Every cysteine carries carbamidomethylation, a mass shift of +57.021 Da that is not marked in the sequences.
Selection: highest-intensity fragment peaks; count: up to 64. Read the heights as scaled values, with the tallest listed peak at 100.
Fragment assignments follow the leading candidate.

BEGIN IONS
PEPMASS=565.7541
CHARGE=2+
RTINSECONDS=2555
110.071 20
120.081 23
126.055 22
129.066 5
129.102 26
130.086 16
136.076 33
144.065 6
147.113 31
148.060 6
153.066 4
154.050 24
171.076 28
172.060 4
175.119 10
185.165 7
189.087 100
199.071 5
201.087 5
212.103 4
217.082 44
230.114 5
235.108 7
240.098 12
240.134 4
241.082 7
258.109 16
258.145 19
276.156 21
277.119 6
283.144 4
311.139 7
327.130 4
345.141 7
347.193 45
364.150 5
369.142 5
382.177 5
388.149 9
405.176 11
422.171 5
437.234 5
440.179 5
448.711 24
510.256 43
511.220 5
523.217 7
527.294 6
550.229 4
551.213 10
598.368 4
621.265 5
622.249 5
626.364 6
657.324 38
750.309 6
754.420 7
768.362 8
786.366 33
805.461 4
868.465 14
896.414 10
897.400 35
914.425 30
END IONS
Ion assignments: {"147.113": "y1 +K", "276.156": "y2 +E", "347.193": "y3 +A", "510.256": "y4 +Y", "657.324": "y5 +F", "786.366": "y6 +E", "914.425": "y7 +Q", "217.082": "b2 +SE", "345.141": "b3 +Q", "129.102": "y1-H2O", "130.086": "y1-NH3", "258.145": "y2-H2O", "768.362": "y6-H2O", "896.414": "y7-H2O", "897.400": "y7-NH3", "448.711": "y7-H2O^2", "199.071": "b2-H2O", "327.130": "b3-H2O", "189.087": "a2", "201.087": "internal-AE", "230.114": "internal-EQ-CO", "235.108": "internal-YA", "240.098": "internal-EQ-H2O", "258.109": "internal-EQ", "277.119": "internal-EF", "283.144": "internal-FY-CO", "311.139": "internal-FY", "364.150": "internal-YAE", "382.177": "internal-FYA", "405.176": "internal-QEF", "422.171": "internal-EFY-H2O", "440.179": "internal-EFY", "511.220": "internal-EFYA", "120.081": "imm F", "136.076": "imm Y"}
Ranked matches:
#1 SEQEFYAEK	secure, 99%
Mods: none | Chemical formula: C50H71N11O19 | Theoretical neutral mass: 1129.4928 Da | Intensity explained: 74% | Bonds covered: 7 of 8 | Neutral mass: 1129.494 Da | Cleavage: one end was not made by the enzyme

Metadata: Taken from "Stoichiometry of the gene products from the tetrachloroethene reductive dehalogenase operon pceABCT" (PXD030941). In terms of species, the sample is from Dehalobacter restrictus. Digestion enzyme: trypsin. Setup: Orbitrap Exploris 480, HCD.